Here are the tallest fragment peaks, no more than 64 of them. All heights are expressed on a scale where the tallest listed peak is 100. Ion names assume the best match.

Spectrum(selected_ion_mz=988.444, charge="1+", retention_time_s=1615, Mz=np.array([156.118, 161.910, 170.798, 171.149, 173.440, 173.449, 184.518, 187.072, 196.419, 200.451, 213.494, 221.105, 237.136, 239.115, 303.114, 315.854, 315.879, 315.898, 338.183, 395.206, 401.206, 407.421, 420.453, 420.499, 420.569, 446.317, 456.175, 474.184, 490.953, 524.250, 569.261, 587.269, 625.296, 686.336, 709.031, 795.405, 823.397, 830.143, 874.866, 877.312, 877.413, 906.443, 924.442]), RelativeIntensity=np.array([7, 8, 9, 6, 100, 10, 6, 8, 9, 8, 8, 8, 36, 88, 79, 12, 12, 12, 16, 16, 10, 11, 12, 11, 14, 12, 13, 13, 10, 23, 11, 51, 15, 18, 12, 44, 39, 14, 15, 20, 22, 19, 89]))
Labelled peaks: {"y2+ +HM[Oxidation]": 303.114, "b2+ +GE": 187.072, "b4+ +IT": 401.206, "b6+ +GE": 587.269, "b7+ +V": 686.336, "b8+ +H": 823.397, "y2-CH4SO+": 239.115, "y3-CH4SO+": 338.183, "y5-CH4SO+": 524.250, "y6-CH4SO+": 625.296, "b6-H2O+": 569.261, "a8+": 795.405, "precursor-CH4SO+": 924.442}
Candidate peptides:
  GEITGEVHM[Oxidation] (confident)
Modified residues: oxidation on M9; Elemental formula: C40H65N11O16S; Monoisotopic mass: 987.4331 Da; Cleavages seen: 5 of 8; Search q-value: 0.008; Protein's organism: Homo sapiens; Observed mass: 987.437 Da

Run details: The biological material was derived from Homo sapiens. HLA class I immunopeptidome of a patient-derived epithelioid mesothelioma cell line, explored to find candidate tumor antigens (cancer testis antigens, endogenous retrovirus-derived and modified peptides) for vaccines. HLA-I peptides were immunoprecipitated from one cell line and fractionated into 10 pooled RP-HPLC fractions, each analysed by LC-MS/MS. The spectra come from peptides that were not subjected to protease digestion. Instrument used: Orbitrap Fusion.